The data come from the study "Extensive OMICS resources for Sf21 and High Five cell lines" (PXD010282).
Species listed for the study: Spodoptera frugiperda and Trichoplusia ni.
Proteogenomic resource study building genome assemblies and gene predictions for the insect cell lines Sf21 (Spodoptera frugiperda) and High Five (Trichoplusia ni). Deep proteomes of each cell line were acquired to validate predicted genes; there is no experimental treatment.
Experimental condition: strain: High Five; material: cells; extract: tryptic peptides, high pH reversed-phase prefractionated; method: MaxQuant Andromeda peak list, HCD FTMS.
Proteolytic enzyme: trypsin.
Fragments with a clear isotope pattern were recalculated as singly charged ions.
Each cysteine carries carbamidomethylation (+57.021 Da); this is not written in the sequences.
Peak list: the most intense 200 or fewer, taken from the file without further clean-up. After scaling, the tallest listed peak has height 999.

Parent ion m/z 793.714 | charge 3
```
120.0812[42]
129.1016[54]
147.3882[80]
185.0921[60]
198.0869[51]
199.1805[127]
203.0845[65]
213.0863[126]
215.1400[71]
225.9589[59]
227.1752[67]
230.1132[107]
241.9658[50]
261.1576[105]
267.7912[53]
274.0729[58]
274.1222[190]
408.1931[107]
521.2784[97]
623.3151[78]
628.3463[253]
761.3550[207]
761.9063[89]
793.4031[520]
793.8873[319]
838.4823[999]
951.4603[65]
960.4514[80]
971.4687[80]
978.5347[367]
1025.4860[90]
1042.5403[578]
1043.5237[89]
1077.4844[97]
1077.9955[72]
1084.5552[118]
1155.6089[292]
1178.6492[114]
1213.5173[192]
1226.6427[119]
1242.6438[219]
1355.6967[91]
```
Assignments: 1155.61 b10+ | 199.18 a2+ | 1226.64 b11+ | 408.19 y3+ | 261.16 y2+ | 521.28 y4+ | 1355.70 b12+ | 227.18 b2+ | 129.10 y1-H2O+
Top candidate: LLDTNRLEEAAECSQQLM[Oxidation]NK
Chance of being right: 90%
Modifications: oxidation on M18 | Monoisotopic mass: 2378.1206 Da | Explained intensity: 16% | Cleavages seen: 7 of 19 | From protein: Probable 26S proteasome non-ATPase regulatory subunit 3 (LOC113493512, A0A7E5VGA7) | Species: Trichoplusia ni